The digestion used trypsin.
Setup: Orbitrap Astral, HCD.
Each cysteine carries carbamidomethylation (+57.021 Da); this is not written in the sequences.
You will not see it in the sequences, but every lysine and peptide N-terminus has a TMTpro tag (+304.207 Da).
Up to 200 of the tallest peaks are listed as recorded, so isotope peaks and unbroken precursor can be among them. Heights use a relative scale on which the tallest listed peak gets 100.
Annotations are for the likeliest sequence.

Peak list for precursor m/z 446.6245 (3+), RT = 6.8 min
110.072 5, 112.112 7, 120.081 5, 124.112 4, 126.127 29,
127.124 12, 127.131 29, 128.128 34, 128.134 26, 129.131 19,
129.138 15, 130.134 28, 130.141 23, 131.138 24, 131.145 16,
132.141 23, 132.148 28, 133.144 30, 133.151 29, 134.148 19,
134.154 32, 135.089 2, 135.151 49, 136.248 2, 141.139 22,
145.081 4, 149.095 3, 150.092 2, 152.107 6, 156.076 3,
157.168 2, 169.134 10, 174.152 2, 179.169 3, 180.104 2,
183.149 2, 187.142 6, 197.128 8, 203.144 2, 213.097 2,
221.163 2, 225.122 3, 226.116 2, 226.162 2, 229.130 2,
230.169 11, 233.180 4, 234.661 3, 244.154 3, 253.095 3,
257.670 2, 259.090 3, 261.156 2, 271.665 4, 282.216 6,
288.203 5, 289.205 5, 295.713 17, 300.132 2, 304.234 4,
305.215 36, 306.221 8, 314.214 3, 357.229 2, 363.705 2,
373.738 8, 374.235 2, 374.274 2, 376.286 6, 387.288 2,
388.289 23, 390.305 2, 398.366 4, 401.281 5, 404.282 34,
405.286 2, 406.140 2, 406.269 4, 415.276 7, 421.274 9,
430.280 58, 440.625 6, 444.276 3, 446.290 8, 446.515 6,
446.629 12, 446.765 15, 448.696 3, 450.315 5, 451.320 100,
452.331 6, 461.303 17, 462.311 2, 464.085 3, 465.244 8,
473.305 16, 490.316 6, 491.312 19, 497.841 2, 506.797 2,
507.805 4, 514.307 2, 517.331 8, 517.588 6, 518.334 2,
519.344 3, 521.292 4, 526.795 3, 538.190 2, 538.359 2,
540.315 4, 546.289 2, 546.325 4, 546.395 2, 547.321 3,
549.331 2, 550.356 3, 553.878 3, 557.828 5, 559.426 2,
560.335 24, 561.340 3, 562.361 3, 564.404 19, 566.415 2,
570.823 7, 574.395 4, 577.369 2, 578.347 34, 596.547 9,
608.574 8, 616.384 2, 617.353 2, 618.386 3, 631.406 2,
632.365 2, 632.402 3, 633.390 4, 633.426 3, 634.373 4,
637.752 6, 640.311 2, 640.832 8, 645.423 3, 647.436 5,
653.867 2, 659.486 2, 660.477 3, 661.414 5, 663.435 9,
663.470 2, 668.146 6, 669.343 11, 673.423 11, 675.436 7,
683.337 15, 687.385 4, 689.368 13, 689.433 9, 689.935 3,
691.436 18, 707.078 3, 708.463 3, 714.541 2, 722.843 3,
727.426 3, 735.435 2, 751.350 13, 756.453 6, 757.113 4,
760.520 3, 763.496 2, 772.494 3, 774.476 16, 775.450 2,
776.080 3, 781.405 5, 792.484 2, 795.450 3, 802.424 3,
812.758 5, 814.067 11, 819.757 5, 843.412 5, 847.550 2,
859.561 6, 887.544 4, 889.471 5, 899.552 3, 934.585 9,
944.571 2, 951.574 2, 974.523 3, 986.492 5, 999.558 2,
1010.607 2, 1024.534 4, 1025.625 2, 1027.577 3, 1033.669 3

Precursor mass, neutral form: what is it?
1336.852 Da = 3 × (m/z − 1.00728).

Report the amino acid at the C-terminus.
Lysine, i.e. K.

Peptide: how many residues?
Residue count: 7.

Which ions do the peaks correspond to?
451.32 (y1+ +K), 226.16 (y1++), 564.40 (y2+ +L), 647.44 (y3+ +T[Dehydrated]), 760.52 (y4+ +L), 847.55 (y5+ +S), 934.59 (y6+ +S), 404.28 (b1+ +V), 491.31 (b2+ +S), 578.35 (b3+ +S), 691.44 (b4+ +L), 774.48 (b5+ +T[Dehydrated]), 887.54 (b6+ +L), 546.40 (y2-H2O+), 415.28 (y5-H2O++), 473.31 (b2-H2O+), 560.34 (b3-H2O+), 673.42 (b4-H2O+), 756.45 (b5-H2O+), 376.29 (a1+), 550.36 (a3+), 663.44 (a4+), 859.56 (a6+), 440.63 (precursor-H2O+++), 446.63 (precursor+++), 305.22 (tag ion), 126.13 (reporter ion), 127.12 (reporter ion), 127.13 (reporter ion), 128.13 (reporter ion), 128.13 (reporter ion), 129.13 (reporter ion), 129.14 (reporter ion), 130.13 (reporter ion), 130.14 (reporter ion), 131.14 (reporter ion), 131.15 (reporter ion), 132.14 (reporter ion), 132.15 (reporter ion), 133.14 (reporter ion), 133.15 (reporter ion), 134.15 (reporter ion), 134.15 (reporter ion), 135.15 (reporter ion), 306.22 (tag ion isotope), 405.29 (b1+ isotope), 561.34 (b3-H2O+ isotope)

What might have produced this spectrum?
{"VSSLT[Dehydrated]LK": "strong, 90%"}

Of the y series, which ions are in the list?
y1, y2, y3, y4, y5 and y6.

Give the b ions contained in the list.
b1, b2, b3, b4, b5 and b6.

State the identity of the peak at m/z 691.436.
The signal at m/z 691.436 corresponds to b4+, namely the first 4 residues (VSSL), charge 1+.

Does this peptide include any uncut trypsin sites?
It has none.